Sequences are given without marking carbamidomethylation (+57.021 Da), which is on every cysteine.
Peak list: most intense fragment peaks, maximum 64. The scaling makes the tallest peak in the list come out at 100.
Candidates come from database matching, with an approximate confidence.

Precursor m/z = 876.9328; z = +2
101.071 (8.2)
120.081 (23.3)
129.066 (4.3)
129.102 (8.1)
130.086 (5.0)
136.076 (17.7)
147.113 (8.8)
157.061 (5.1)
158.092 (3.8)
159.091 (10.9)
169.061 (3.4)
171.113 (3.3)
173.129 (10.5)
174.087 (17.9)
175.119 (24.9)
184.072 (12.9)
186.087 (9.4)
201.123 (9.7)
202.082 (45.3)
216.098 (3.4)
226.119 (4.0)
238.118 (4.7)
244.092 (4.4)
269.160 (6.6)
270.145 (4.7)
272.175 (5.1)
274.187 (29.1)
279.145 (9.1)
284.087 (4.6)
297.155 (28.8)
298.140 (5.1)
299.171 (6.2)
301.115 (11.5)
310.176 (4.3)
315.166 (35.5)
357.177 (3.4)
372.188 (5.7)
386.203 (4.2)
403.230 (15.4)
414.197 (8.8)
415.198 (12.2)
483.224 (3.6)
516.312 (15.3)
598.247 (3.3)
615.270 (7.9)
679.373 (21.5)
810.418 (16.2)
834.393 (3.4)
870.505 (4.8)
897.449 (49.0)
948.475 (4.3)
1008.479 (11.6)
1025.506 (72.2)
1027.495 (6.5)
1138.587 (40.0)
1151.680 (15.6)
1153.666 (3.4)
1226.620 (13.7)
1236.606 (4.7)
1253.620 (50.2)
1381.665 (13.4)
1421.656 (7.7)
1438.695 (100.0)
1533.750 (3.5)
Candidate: NSIGQDIQSMYLEVR, secure
Modified residues: none | Molecular formula: C74H121N21O26S | Mass error: -0.1 ppm | Protein: Neural cell adhesion molecule 1a isoform X1 (ncam1a, A0AB32TEP5) | Protein positions: 393-407 | Taxon: Danio rerio | Neutral mass: 1751.851 Da
Peak annotations:
175.12: y1
274.19: y2
403.23: y3
516.31: y4
679.37: y5
810.42: y6
897.45: y7
1025.51: y8
1138.59: y9
1253.62: y10
1381.67: y11
1438.70: y12
202.08: b2
315.17: b3
372.19: b4
615.27: b6
158.09: y1-NH3
386.20: y3-NH3
1008.48: y8-NH3
1421.66: y12-NH3
184.07: b2-H2O
297.16: b3-H2O
298.14: b3-NH3
483.22: b5-NH3
598.25: b6-NH3
174.09: a2
171.11: int IG
173.13: int SI-CO
186.09: int GQ
201.12: int SI
216.10: int QS
244.09: int QD
299.17: int IGQ
301.12: int GQD
357.18: int QDI
414.20: int IGQD
101.07: Q immonium
136.08: Y immonium

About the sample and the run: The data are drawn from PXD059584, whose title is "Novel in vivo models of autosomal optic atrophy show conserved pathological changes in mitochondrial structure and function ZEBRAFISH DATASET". Sample source (organism): Danio rerio. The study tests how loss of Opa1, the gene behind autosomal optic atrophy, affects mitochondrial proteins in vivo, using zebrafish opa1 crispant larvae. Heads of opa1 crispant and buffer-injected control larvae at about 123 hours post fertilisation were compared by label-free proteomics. Conditions of this sample: material: larval heads. The proteins had been digested by trypsin. The mass spectrometer used for acquisition was Q Exactive. These are deconvoluted peaks, so an ion of higher charge, the precursor included, can appear at its 1+ m/z.